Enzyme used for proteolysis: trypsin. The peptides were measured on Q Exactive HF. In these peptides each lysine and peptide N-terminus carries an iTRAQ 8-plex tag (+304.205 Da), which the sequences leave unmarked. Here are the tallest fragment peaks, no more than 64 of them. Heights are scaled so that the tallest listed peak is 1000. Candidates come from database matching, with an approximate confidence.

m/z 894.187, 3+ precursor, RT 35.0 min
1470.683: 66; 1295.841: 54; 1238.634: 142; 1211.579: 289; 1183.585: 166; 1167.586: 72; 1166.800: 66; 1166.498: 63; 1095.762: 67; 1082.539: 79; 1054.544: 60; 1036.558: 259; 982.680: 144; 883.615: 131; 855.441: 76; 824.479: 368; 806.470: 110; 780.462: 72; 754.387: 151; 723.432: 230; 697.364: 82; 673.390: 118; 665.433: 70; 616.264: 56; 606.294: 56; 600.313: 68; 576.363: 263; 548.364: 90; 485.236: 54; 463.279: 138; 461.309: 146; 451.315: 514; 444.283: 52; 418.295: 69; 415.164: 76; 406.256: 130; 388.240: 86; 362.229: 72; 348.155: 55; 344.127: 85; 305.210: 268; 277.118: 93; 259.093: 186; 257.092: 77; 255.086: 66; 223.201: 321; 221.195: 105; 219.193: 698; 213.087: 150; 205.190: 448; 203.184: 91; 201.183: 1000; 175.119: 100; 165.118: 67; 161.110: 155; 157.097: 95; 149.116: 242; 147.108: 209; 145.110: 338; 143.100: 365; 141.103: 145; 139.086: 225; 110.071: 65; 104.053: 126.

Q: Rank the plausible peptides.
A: TGLFTPDMAFEAIVKK [0.99]

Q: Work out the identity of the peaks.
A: 451.315 y1, 883.615 y2, 982.680 y3, 1095.762 y4, 1166.800 y5, 1295.841 y6, 406.256 b1, 463.279 b2, 576.363 b3, 723.432 b4, 824.479 b5, 1036.558 b7, 1167.586 b8, 1238.634 b9, 806.470 b5-H2O, 548.364 a3, 344.127 int. PDM, 348.155 int. AFE, 415.164 int. PDMA, 104.053 imm. M, 305.210 cleaved tag